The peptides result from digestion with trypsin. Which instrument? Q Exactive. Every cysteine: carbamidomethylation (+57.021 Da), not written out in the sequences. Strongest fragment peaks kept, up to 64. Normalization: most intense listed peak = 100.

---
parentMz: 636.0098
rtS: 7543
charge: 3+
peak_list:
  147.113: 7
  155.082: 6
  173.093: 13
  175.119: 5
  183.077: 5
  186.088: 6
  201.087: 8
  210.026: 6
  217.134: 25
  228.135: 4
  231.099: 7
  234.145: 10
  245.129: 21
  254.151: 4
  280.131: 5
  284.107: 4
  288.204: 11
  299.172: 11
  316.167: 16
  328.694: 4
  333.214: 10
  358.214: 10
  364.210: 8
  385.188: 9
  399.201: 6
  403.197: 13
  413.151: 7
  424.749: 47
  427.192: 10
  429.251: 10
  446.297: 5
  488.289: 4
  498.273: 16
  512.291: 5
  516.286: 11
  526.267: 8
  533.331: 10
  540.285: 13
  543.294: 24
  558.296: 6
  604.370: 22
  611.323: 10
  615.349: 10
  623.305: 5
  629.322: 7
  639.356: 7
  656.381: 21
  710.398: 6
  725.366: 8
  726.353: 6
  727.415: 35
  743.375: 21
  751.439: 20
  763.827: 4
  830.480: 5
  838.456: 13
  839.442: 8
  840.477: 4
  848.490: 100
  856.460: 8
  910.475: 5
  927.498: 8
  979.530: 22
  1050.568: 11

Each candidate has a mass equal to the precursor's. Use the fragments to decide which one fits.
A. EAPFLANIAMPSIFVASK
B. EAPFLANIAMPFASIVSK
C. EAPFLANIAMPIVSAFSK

B, which is EAPFLANIAMPFASIVSK. The b and y ions that match come to 14 for A, 17 for B and 14 for C.

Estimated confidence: 99%
Ions assigned: y1 at 147.113, y2 at 234.145, y3 at 333.214, y4 at 446.297, y5 at 533.331, y6 at 604.370, y7 at 751.439, y8 at 848.490, y8(2+) at 424.749, y9 at 979.530, y10 at 1050.568, y12(2+) at 639.356, b2 at 201.087, b5 at 558.296, b7 at 743.375, b8 at 856.460, b9 at 927.498, y8-18 at 830.480, b2-18 at 183.077, b3-18 at 280.131, b5-18 at 540.285, b6-18 at 611.323, b7-18 at 725.366, b7-17 at 726.353, b8-18 at 838.456, b9-17 at 910.475, a2 at 173.093, internal-AN at 186.088, internal-PF-28 at 217.134, internal-NI at 228.135, internal-PF at 245.129, internal-LAN at 299.172, internal-APF at 316.167, internal-PFL at 358.214, internal-PFAS at 403.197, internal-APFL at 429.251, internal-PFASI at 516.286, internal-PFLAN at 543.294, internal-PFASIV at 615.349, internal-PFLANI at 656.381